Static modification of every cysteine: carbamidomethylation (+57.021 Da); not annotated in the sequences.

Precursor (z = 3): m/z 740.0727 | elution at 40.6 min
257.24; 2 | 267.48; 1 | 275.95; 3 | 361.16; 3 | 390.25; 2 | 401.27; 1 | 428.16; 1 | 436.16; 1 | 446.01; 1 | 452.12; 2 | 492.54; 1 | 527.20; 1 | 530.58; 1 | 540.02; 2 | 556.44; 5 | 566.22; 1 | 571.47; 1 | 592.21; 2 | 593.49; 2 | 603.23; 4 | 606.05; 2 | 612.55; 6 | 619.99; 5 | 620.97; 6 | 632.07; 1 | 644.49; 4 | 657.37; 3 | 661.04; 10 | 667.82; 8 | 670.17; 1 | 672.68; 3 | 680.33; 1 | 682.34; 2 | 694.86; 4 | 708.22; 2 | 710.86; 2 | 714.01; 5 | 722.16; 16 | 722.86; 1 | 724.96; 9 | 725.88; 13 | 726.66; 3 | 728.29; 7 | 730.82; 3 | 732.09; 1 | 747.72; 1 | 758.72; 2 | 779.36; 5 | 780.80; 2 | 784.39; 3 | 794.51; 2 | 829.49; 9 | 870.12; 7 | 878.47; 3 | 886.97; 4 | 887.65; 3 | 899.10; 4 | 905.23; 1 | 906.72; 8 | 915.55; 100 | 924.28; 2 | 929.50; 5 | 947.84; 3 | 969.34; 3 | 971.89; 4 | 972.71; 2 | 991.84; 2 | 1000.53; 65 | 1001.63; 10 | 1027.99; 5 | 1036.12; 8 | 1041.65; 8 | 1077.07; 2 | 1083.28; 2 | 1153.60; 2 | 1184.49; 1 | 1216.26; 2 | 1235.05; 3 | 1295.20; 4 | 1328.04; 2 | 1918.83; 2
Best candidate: FAGIGDTIVCTVKQATPGGVVK (confident)
Mods: only the fixed ones; Formula: C98H164N26O30S; Theoretical neutral mass: 2217.1827 Da; Matched intensity: 50%; Bonds covered: 10 of 21; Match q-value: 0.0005; Protein: Large ribosomal subunit protein uL14 (rplN, A0A2T5IP84); Position in protein: 32-53; Species: Trichococcus patagoniensis; Precursor neutral mass: 2217.196 Da; Order not fixed by the main ion series: T7-I8, V9-Q14, P17-K22
Peak assignments: 915.55 (y(18)++), 1000.53 (y(20)++), 722.16 (y(14)++), 829.49 (y(16)++), 1036.12 (y(21)++), 728.29 (y(8)+), 556.44 (y(6)+), 886.97 (y(17)++), 971.89 (y(19)++), 275.95 (b(3)+), 657.37 (y(7)+)

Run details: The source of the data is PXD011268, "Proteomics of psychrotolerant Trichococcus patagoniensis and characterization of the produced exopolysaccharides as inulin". organism=Trichococcus patagoniensis. The sample: strain: DSM 18806T; material: cells; treatment: growth at 30 °C; extract: French press lysate, in-gel tryptic digest; fraction: gel slice d. The enzyme used for digestion was trypsin. Precursors were fragmented using CID; instrument: LTQ Orbitrap. Fragment tolerance: 0.5 m/z.